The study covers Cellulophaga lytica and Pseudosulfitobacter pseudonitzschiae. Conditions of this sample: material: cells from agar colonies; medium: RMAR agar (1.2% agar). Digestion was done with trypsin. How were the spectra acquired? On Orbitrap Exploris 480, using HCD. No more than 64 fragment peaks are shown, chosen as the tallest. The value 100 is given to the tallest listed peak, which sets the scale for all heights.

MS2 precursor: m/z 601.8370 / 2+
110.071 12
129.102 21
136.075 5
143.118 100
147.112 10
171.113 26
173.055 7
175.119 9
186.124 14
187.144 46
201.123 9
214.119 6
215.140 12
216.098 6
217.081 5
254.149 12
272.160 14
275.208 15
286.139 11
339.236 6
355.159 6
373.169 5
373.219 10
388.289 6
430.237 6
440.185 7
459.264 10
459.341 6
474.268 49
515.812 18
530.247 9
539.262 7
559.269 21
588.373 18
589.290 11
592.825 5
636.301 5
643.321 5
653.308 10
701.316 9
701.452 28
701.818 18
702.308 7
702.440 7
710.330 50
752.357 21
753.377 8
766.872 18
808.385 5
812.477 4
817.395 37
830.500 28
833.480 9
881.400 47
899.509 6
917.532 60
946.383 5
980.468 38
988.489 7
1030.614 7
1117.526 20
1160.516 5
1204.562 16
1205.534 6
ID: GDLSEIEAIKK (very high, 99%)
Modifications: none
Molecular formula: C52H91N13O19
Calculated monoisotopic mass: 1201.6554 Da
Mass error: +3.3 ppm
Explained intensity: 26%
Protein match: Beta-ketoacyl-acyl-carrier-protein synthase I (Celly_1035, F0REQ9)
Taxon: Cellulophaga lytica
Measured neutral mass: 1201.659 Da
Order taken from the database: G1-D2, E7-A8
Ions assigned: 917.53 y8, 830.50 y7, 701.45 y6, 129.10 y1-H2O, 588.37 y5, 515.81 y9 2+, 275.21 y2, 286.14 b3, 147.11 y1, 459.26 y8 2+, 1030.61 y9, 173.06 b2, 388.29 y3, 355.16 b4-H2O, 899.51 y8-H2O, 373.17 b4, 592.83 precursor-H2O 2+, 812.48 y7-H2O